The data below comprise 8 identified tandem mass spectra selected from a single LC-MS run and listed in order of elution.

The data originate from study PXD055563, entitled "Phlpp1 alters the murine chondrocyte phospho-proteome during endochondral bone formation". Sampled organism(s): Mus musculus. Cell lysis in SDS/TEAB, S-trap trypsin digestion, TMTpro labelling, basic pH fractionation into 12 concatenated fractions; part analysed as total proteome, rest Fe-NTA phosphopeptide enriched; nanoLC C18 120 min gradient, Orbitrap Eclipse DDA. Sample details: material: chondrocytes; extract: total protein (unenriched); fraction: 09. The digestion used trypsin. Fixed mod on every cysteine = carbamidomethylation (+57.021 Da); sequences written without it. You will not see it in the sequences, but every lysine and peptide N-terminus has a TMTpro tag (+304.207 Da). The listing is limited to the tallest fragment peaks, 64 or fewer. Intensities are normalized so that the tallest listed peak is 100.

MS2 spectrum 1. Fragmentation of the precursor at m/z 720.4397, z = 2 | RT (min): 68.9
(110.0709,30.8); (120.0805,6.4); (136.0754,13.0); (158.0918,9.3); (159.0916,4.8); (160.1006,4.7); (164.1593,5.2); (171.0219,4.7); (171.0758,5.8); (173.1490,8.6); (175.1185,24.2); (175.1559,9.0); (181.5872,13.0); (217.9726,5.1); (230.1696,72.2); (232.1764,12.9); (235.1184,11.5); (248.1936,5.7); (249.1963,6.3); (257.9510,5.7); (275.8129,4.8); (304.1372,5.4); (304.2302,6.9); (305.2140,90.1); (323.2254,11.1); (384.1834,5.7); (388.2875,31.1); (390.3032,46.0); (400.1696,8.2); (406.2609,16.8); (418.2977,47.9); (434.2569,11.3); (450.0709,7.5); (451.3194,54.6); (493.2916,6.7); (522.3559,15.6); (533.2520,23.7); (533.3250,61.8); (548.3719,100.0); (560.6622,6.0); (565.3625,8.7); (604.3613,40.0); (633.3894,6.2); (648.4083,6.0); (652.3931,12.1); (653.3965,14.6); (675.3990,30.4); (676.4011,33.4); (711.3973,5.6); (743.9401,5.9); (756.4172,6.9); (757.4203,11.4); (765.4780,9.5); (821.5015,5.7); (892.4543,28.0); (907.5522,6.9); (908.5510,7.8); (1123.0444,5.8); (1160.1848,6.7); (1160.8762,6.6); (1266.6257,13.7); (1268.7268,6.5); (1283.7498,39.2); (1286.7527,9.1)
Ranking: {"IDAAISNK": "99%"}
Fragment matches: 451.3194 = y1; 565.3625 = y2; 652.3931 = y3; 765.4780 = y4; 907.5522 = y6; 418.2977 = b1; 533.3250 = b2; 604.3613 = b3; 675.3990 = b4; 390.3032 = a1; 305.2140 = tag ion; 908.5510 = y6 iso1

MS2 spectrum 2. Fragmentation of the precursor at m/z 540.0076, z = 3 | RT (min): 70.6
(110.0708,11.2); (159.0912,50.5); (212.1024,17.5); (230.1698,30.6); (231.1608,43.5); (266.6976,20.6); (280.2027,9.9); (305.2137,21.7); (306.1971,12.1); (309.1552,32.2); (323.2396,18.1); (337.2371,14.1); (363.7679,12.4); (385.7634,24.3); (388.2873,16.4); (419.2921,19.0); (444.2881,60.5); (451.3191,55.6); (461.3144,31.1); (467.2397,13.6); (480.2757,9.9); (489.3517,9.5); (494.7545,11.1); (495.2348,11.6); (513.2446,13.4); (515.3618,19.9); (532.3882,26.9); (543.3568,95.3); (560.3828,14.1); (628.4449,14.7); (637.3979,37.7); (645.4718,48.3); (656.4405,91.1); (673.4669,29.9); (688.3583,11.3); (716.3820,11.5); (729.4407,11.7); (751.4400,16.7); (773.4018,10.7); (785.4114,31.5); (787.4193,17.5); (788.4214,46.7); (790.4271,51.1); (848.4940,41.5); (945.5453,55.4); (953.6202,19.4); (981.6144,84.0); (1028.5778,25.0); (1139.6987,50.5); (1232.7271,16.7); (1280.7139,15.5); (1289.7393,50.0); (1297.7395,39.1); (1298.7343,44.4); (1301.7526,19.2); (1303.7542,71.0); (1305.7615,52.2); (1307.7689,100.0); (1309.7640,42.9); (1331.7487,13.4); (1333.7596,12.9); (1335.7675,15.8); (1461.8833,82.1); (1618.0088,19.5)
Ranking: {"RVLPPNWK": "99%"}
Fragment matches: 451.3191 = y1; 637.3979 = y2; 751.4400 = y3; 848.4940 = y4; 945.5453 = y5; 461.3144 = b1; 231.1608 = b1(2+); 560.3828 = b2; 673.4669 = b3; 337.2371 = b3(2+); 385.7634 = b4(2+); 981.6144 = b6; 543.3568 = b2-17; 656.4405 = b3-17; 532.3882 = a2; 645.4718 = a3; 953.6202 = a6; 1618.0088 = precursor; 309.1552 = internal PPN; 495.2348 = internal PPNW; 159.0912 = imm W; 305.2137 = tag ion

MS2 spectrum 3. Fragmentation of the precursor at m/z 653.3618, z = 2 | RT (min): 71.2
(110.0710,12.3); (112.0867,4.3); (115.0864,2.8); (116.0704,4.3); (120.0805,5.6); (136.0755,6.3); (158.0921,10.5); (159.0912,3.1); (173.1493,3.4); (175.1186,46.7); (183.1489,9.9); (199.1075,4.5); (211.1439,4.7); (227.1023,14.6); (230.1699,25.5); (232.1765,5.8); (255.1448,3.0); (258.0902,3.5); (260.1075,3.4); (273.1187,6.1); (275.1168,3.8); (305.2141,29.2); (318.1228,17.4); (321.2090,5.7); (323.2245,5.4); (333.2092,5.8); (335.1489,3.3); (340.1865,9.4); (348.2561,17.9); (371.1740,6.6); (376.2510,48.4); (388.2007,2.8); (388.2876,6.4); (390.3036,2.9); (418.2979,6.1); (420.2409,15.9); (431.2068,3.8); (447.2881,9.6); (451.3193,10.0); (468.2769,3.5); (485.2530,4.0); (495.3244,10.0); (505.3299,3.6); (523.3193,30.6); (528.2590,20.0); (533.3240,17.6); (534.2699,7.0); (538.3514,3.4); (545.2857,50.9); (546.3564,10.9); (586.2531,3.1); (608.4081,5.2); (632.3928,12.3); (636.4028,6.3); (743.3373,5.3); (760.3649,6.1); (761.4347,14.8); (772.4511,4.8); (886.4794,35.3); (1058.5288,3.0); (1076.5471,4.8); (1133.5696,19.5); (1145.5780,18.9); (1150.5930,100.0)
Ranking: {"DLVEPLCR": "99%"}
Fragment matches: 175.1186 = y1; 335.1489 = y2; 545.2857 = y4; 886.4794 = y7; 420.2409 = b1; 533.3240 = b2; 632.3928 = b3; 761.4347 = b4; 158.0921 = y1-17; 318.1228 = y2-17; 431.2068 = y3-17; 528.2590 = y4-17; 505.3299 = a2; 340.1865 = internal EPL; 371.1740 = internal PLC; 112.0867 = imm R-17; 305.2141 = tag ion

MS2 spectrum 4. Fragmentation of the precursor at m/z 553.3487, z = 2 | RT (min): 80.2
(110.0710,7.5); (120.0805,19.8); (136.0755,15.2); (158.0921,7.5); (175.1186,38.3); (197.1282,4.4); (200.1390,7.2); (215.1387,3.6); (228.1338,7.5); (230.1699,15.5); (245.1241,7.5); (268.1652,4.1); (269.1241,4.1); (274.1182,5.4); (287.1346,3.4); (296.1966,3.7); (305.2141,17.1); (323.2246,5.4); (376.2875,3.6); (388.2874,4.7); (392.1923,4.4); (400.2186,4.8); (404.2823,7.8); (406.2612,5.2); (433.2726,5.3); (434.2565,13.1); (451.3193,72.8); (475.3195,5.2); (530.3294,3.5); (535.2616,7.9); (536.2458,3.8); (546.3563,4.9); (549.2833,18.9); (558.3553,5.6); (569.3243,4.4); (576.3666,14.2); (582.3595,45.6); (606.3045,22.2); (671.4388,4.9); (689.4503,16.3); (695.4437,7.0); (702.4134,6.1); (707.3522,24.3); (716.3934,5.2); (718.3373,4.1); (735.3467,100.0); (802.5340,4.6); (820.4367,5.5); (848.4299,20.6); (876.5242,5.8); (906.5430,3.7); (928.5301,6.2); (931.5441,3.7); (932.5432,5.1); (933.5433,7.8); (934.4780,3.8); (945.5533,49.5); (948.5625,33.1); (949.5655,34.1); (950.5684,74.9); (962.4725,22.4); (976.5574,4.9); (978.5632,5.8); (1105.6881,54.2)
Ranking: {"VATLLER": "90%"}
Fragment matches: 175.1186 = y1; 530.3294 = y4; 702.4134 = y6; 404.2823 = b1; 475.3195 = b2; 576.3666 = b3; 689.4503 = b4; 802.5340 = b5; 158.0921 = y1-17; 287.1346 = y2-17; 400.2186 = y3-17; 558.3553 = b3-18; 671.4388 = b4-18; 376.2875 = a1; 1105.6881 = precursor; 305.2141 = tag ion

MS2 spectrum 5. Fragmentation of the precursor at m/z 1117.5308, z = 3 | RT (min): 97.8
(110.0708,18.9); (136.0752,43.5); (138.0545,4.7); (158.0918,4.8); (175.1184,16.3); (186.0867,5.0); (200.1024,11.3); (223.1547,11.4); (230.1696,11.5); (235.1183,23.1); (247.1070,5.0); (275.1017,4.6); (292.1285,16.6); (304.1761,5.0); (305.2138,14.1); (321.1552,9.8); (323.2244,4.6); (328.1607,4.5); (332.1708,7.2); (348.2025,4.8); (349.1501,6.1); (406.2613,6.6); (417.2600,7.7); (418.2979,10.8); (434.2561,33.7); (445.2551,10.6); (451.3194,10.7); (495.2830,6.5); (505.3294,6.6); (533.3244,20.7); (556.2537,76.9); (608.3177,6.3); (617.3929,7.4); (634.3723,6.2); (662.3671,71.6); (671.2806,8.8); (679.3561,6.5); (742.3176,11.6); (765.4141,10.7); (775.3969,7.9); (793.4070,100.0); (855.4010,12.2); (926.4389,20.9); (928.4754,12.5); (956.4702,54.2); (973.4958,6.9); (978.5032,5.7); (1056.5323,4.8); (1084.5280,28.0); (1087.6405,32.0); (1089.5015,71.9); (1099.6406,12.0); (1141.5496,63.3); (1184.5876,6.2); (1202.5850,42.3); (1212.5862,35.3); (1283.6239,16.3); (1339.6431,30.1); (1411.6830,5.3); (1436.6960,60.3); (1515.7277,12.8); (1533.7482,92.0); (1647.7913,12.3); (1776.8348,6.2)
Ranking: {"EVEMYQGAAQYENPPHIYALADSMYR": "99%"}
Fragment matches: 175.1184 = y1; 556.2537 = y4; 671.2806 = y5; 742.3176 = y6; 855.4010 = y7; 926.4389 = y8; 1089.5015 = y9; 1202.5850 = y10; 1339.6431 = y11; 1436.6960 = y12; 1533.7482 = y13; 1647.7913 = y14; 1776.8348 = y15; 434.2561 = b1; 533.3244 = b2; 662.3671 = b3; 793.4070 = b4; 956.4702 = b5; 1084.5280 = b6; 1141.5496 = b7; 1212.5862 = b8; 1283.6239 = b9; 1411.6830 = b10; 158.0918 = y1-17; 321.1552 = y2-17; 1515.7277 = y13-18; 775.3969 = b4-18; 406.2613 = a1; 505.3294 = a2; 634.3723 = a3; 765.4141 = a4; 928.4754 = a5; 1056.5323 = a6; 1184.5876 = a8; 186.0867 = internal QG; 200.1024 = internal AQ; 235.1183 = internal PH; 292.1285 = internal YQ; 328.1607 = internal QGAA; 332.1708 = internal PPH; 348.2025 = internal PHI; 349.1501 = internal YQG; 445.2551 = internal PPHI; 608.3177 = internal PPHIY; 679.3561 = internal PPHIYA; 110.0708 = imm H; 136.0752 = imm Y; 305.2138 = tag ion

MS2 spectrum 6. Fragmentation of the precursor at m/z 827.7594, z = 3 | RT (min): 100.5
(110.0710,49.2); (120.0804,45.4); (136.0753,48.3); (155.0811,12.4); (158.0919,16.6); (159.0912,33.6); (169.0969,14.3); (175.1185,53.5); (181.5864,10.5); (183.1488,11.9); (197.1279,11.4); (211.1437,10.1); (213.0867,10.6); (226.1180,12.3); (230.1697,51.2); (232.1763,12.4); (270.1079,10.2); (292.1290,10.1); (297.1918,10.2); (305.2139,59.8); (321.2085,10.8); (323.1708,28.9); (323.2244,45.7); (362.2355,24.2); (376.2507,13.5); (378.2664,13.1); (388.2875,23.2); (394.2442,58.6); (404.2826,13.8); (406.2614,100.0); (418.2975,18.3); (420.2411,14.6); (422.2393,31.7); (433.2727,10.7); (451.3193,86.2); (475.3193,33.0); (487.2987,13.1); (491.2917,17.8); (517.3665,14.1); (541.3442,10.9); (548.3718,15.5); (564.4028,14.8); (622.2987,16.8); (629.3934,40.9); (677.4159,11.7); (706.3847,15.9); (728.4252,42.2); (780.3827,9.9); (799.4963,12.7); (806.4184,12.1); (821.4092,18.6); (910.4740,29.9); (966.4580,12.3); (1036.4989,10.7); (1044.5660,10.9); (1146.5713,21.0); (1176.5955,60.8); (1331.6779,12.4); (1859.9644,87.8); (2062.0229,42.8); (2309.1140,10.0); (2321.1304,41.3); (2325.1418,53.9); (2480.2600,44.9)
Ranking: {"DSDLATQNRPLWQCFLGR": "90%"}
Fragment matches: 175.1185 = y1; 780.3827 = y6; 966.4580 = y7; 1176.5955 = y9; 1859.9644 = y15; 2062.0229 = y17; 420.2411 = b1; 622.2987 = b3; 806.4184 = b5; 158.0919 = y1-17; 120.0804 = imm F; 159.0912 = imm W; 305.2139 = tag ion

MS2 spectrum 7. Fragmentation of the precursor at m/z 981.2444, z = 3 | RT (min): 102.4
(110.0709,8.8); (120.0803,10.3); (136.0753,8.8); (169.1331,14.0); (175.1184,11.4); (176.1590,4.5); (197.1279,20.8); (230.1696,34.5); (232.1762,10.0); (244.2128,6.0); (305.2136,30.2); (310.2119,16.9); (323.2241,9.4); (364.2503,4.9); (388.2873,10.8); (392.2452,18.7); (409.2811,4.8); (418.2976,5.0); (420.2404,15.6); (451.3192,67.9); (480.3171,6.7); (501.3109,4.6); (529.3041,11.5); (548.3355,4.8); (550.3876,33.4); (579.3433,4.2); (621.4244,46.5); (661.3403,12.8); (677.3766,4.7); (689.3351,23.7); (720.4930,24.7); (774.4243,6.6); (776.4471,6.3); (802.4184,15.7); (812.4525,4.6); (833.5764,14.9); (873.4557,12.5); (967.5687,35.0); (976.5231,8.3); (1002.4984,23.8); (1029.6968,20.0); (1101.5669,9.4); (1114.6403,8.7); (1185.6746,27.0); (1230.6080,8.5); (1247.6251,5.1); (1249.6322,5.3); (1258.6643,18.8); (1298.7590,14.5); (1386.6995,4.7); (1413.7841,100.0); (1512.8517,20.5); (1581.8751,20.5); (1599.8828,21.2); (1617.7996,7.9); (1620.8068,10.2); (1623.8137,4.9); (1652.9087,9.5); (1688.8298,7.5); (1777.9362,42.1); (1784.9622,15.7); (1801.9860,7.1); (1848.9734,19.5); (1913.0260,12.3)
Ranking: {"DKDFALDVSANQPVLVAVK": "99%"}
Fragment matches: 451.3192 = y1; 550.3876 = y2; 621.4244 = y3; 720.4930 = y4; 833.5764 = y5; 1029.6968 = y7; 420.2404 = b1; 967.5687 = b3; 1114.6403 = b4; 1185.6746 = b5; 1298.7590 = b6; 1413.7841 = b7; 1512.8517 = b8; 1599.8828 = b9; 1784.9622 = b11; 1913.0260 = b12; 1581.8751 = b9-18; 1652.9087 = b10-18; 392.2452 = a1; 169.1331 = internal PV-28; 197.1279 = internal PV; 310.2119 = internal PVL; 409.2811 = internal PVLV; 480.3171 = internal PVLVA; 548.3355 = internal KD; 120.0803 = imm F; 305.2136 = tag ion
Probably co-isolated: SHCIAEVEKDAIPENLPPLTADFAEDK (4+), giving 529.3041 = b2; 689.3351 = b3; 802.4184 = b4; 873.4557 = b5; 1002.4984 = b6; 1101.5669 = b7; 1230.6080 = b8; 1777.9362 = b10; 1848.9734 = b11

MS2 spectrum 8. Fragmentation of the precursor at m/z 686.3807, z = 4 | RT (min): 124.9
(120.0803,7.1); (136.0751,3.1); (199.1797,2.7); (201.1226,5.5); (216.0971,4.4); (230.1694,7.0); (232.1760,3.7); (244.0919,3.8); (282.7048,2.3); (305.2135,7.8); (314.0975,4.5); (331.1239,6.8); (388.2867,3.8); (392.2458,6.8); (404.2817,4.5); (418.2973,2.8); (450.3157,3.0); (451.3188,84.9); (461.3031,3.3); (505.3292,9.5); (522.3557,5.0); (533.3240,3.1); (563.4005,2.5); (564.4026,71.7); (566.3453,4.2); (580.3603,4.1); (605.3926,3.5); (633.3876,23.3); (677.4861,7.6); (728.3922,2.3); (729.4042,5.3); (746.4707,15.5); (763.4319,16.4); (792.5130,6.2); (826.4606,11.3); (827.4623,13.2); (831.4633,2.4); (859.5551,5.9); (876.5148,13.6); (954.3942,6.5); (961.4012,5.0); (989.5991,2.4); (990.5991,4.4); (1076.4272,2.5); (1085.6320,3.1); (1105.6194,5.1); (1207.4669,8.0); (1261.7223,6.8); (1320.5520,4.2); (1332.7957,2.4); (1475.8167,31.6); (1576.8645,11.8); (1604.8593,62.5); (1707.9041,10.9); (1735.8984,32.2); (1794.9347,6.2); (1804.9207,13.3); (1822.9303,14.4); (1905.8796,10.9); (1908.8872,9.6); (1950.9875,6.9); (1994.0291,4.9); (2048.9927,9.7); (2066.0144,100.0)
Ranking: {"SLQLLMDRVDEMSQDIIK": "99%"}
Fragment matches: 451.3188 = y1; 564.4026 = y2; 282.7048 = y2(2+); 677.4861 = y3; 792.5130 = y4; 392.2458 = b1; 505.3292 = b2; 633.3876 = b3; 746.4707 = b4; 859.5551 = b5; 990.5991 = b6; 1105.6194 = b7; 1261.7223 = b8; 1475.8167 = b10; 1604.8593 = b11; 1735.8984 = b12; 1822.9303 = b13; 1950.9875 = b14; 2066.0144 = b15; 989.5991 = y6-18; 729.4042 = b10-18(2+); 1804.9207 = b13-18; 2048.9927 = b15-17; 605.3926 = a3; 1576.8645 = a11; 1707.9041 = a12; 1794.9347 = a13; 216.0971 = internal SQ; 244.0919 = internal QD; 331.1239 = internal SQD; 305.2135 = tag ion